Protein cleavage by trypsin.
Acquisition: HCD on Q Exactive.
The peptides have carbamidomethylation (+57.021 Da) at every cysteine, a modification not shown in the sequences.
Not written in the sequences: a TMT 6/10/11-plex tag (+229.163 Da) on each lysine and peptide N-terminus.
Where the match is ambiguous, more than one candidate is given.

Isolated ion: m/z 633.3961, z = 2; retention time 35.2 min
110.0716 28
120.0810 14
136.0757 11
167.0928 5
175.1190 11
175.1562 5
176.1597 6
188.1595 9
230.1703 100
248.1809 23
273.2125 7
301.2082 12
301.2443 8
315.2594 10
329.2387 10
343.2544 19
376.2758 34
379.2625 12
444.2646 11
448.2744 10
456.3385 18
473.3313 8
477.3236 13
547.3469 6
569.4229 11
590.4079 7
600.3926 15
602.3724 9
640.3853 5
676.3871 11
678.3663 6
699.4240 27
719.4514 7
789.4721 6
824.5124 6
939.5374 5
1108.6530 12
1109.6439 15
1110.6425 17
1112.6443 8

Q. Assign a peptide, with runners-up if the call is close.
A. AFVELTK - 99%

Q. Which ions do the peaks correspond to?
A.
- 376.2758: y1
- 477.3236: y2
- 590.4079: y3
- 719.4514: y4
- 301.2082: b1
- 448.2744: b2
- 547.3469: b3
- 676.3871: b4
- 789.4721: b5
- 273.2125: a1
- 120.0810: immonium F
- 230.1703: cleaved tag

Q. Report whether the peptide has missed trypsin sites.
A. None present.

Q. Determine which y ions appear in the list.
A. y1, y2, y3 and y4.

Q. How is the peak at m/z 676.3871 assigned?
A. m/z 676.3871 represents b4, namely the first 4 residues (AFVE), charge 1+.